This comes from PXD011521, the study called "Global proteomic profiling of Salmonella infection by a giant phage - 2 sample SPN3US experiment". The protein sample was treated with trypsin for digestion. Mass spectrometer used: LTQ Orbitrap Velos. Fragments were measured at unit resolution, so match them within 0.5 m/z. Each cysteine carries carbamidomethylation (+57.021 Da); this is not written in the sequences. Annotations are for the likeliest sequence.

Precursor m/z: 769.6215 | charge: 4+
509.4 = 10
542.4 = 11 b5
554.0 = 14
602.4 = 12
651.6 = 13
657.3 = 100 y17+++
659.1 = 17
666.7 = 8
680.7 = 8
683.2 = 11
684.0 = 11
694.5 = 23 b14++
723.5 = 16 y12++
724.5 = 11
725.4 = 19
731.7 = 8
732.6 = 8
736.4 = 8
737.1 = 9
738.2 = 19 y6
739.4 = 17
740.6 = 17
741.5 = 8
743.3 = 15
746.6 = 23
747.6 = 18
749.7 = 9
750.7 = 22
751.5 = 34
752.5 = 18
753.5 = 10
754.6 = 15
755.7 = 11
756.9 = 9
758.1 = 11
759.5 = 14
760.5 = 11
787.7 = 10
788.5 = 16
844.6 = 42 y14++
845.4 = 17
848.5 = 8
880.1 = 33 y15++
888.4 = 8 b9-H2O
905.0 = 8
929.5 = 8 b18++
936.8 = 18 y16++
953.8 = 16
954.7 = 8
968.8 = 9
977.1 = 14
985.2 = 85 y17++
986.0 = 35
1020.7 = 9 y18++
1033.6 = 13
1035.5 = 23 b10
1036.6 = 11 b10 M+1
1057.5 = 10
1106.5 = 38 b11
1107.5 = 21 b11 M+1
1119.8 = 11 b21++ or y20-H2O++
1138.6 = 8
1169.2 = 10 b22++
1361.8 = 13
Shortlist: {"FPAIIYGGSEAPIAIELDHDQVM(+15.99)NMQAK with an M+1 precursor": 0.60, "FPAIIYGGSEAPIAIELDHDQVM(+15.99)N(+0.98)MQAK": 0.10, "FPAIIYGGSEAPIAIELDHDQVM(+15.99)NMQ(+0.98)AK": 0.10, "anything else": 0.20}